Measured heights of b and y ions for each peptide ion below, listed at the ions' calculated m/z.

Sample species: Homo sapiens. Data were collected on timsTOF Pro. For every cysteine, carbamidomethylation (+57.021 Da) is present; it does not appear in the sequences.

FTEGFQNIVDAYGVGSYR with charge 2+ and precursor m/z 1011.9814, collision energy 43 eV
425.214 [57] y3;
435.187 [94] b4;
482.236 [95] y4;
581.304 [100] y5;
638.326 [56] y6;
710.314 [42] b6;
801.389 [96] y7;
824.357 [26] b7;
872.426 [81] y8;
937.441 [59] b8;
987.453 [75] y9;
1036.510 [64] b9;
1086.521 [8] y10;
1199.605 [48] y11;
1313.648 [8] y12;
1385.637 [26] b12

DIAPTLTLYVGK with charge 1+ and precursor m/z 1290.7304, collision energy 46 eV
712.388 [98] b7;
825.472 [100] b8;
894.529 [52] y8;
988.535 [68] b9;
1087.603 [26] b10

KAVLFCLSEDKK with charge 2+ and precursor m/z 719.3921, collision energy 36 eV
275.208 [13] y2;
299.208 [8] b3;
412.292 [14] b4;
519.277 [13] y4;
559.360 [14] b5;
606.309 [15] y5;
719.391 [100] b6;
719.393 [8] y6;
832.475 [12] b7;
879.424 [9] y7;
919.507 [16] b8;
1026.492 [18] y8;
1048.550 [16] b9;
1139.577 [16] y9;
1163.577 [12] b10;
1238.645 [4] y10;
1291.672 [7] b11;
1309.682 [3] y11

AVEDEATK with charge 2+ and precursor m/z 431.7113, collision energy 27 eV
248.160 [53] y2;
319.198 [57] y3;
448.240 [44] y4;
563.267 [85] y5;
692.310 [100] y6;
791.378 [58] y7